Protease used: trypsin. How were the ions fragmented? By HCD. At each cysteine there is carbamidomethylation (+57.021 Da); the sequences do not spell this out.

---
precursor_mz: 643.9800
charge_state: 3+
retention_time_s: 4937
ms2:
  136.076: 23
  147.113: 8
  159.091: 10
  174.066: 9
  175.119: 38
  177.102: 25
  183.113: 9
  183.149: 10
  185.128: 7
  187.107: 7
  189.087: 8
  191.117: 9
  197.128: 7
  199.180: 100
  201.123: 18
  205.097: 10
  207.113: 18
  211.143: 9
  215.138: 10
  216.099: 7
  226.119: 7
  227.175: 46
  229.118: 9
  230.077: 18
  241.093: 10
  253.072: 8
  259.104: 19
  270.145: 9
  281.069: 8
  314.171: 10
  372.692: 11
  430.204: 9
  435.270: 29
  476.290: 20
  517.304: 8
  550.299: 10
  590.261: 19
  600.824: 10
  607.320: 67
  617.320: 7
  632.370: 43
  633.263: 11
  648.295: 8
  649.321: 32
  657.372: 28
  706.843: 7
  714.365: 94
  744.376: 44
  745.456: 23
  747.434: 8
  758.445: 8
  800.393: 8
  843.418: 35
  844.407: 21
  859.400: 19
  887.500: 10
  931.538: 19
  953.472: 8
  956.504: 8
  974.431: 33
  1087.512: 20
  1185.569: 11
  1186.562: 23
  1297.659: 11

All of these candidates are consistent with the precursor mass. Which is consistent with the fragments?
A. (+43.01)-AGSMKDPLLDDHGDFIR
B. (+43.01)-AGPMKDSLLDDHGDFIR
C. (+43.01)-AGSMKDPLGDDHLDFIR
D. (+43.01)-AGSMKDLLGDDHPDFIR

Result: A, (+43.01)-AGSMKDPLLDDHGDFIR. Counting the matched b and y ions gives 15 for A, 13 for B, 10 for C and 8 for D.

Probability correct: 90%
Peak assignments:
mz,ion
175.119,y1
435.270,y3
550.299,y4
607.320,y5
744.376,y6
372.692,y6^2+
859.400,y7
430.204,y7^2+
974.431,y8
1087.512,y9
1297.659,y11
649.321,y11^2+
706.843,y12^2+
259.104,b3
633.263,b6
241.093,b3-H2O